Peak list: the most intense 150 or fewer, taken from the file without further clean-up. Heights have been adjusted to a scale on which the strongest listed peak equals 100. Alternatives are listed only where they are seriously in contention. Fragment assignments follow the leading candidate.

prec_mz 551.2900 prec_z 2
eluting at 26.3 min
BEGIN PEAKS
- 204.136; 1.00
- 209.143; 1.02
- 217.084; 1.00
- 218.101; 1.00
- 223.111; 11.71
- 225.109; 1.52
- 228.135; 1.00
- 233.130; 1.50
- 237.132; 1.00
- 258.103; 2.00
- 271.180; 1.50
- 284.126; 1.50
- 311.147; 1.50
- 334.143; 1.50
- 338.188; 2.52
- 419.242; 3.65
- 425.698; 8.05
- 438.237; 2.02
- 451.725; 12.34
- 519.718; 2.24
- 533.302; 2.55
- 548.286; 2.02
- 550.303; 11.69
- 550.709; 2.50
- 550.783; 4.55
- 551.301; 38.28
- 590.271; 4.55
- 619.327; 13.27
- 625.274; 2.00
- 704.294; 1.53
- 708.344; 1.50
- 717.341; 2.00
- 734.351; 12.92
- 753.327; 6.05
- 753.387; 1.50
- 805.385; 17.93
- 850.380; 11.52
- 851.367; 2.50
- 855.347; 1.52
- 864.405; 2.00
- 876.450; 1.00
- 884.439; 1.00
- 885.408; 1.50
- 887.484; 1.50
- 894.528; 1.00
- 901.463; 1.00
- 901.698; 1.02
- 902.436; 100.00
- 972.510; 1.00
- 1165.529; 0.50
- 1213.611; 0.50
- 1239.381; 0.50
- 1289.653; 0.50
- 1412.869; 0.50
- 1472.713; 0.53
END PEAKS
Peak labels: 419.242: y3, 548.286: y4, 619.327: y5, 734.351: y6, 805.385: y7, 902.436: y8, 451.725: y8++, 271.180: y2-NH3, 884.439: y8-H2O, 885.408: y8-NH3, 233.130: b5-H2O++, 284.126: internal PAD
Top candidate: AKPADAEMLR
Certainty: very high
Mods: none
Chemical formula: C46H80N14O15S
Monoisotopic mass: 1100.5648 Da
Intensity explained: 54%
Cleavages seen: 6 of 9
Protein match: Acyl-CoA-binding protein (acbp, A0A8C7RYR6)
Residues: 54-63
Precursor neutral mass: 1100.565 Da

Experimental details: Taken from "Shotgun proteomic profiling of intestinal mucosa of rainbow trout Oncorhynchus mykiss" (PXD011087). Species sampled: Oncorhynchus mykiss. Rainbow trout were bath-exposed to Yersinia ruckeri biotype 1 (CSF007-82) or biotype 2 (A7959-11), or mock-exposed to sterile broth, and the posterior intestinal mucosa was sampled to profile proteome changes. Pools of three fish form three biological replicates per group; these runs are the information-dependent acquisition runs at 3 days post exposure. Sample conditions: material: posterior intestinal mucosa; treatment: Yersinia ruckeri biotype 2 (A7959-11) bath exposure; time: 3 days post exposure; extract: FASP tryptic digest. Proteolytic enzyme: trypsin. Measurements were performed with TripleTOF 5600 as the instrument.